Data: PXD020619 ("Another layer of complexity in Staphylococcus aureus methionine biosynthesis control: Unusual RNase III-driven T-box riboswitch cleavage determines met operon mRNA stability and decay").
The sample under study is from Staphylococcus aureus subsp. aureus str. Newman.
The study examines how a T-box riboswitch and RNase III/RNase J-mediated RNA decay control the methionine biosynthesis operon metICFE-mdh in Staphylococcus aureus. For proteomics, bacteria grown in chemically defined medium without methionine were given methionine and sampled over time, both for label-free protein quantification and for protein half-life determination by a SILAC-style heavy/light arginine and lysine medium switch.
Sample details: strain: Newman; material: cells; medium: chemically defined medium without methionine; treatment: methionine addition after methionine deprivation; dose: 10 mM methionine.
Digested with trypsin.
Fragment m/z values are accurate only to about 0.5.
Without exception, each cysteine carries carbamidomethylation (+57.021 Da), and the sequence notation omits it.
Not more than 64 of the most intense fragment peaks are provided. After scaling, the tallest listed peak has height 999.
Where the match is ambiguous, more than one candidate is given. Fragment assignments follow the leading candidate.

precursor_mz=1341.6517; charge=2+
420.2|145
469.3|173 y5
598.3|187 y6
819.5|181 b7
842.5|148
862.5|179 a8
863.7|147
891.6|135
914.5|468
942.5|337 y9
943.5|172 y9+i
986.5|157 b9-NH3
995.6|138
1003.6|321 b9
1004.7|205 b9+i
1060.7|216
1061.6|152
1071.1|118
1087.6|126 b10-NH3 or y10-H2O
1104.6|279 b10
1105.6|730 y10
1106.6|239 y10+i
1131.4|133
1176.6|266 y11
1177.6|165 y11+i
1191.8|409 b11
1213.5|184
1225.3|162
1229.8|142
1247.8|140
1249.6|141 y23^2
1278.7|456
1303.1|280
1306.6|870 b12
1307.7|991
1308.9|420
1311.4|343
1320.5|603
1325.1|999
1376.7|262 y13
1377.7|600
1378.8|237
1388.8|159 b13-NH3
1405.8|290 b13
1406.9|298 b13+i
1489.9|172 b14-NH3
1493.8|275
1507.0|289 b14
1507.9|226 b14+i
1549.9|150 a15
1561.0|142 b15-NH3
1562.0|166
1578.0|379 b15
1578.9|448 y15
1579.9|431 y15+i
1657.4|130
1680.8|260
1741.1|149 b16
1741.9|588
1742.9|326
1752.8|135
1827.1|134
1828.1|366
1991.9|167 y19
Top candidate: NAR(+10.01)PEIQALTSDVTAYTNEEDGAAK(+8.01)
Confidence: 99%
Modified residues: a heavy SILAC label on R3 and a heavy SILAC label on K25
Chemical formula: C99[13C]12H178N26[15N]6O44
Monoisotopic mass: 2681.2899 Da
Error: -0.4 ppm
Explained intensity: 47%
From protein: Haloacid dehalogenase-like hydrolase (NWMN_2054, A0A0H3K9Q4)
Position in protein: 252-276
Neutral mass: 2681.289 Da
Order taken from the database: N1-A2, R3-I6, A8-L9, T17-E19, D21-K25